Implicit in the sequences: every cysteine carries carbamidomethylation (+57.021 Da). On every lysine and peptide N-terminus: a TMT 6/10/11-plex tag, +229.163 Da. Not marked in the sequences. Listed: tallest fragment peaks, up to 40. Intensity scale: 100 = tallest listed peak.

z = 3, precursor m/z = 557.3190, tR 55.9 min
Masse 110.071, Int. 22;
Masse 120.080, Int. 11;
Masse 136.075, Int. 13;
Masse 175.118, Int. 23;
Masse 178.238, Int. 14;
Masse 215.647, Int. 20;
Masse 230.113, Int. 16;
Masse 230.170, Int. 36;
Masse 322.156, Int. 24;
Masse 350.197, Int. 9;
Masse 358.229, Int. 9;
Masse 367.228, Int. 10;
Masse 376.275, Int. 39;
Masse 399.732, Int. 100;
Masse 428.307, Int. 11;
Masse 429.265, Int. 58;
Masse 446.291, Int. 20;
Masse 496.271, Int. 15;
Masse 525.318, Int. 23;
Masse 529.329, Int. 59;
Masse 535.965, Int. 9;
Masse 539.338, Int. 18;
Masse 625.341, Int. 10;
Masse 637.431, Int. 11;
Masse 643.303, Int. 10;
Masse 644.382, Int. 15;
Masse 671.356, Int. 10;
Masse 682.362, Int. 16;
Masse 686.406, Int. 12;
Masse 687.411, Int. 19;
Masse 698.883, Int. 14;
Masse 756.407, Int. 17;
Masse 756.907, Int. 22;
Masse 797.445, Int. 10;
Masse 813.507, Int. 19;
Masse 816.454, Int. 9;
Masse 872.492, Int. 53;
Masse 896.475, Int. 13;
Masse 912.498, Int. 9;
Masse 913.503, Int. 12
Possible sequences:
1. VVESLDVGPDRVR, probability 99%
Mods: only the fixed ones | Calculated monoisotopic mass: 1668.9362 Da | Precursor mass error: -0.6 ppm | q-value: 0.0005 | Species: Felis catus | Observed mass: 1668.935 Da
Peak assignments:
175.118 → y1
215.647 → y3 2+
350.197 → y6 2+
399.732 → y7 2+
671.356 → y12 2+
428.307 → b2
644.382 → b4
872.492 → b6
698.883 → b11 2+
625.341 → y5-NH3
682.362 → y6-NH3
539.338 → b3-H2O
230.170 → tag ion

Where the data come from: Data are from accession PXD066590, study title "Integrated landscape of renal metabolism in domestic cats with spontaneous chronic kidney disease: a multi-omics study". The sample analysed here came from Felis catus. Conditions of this sample: material: kidney medulla. The protease here was trypsin. MS instrument: Orbitrap Fusion Lumos.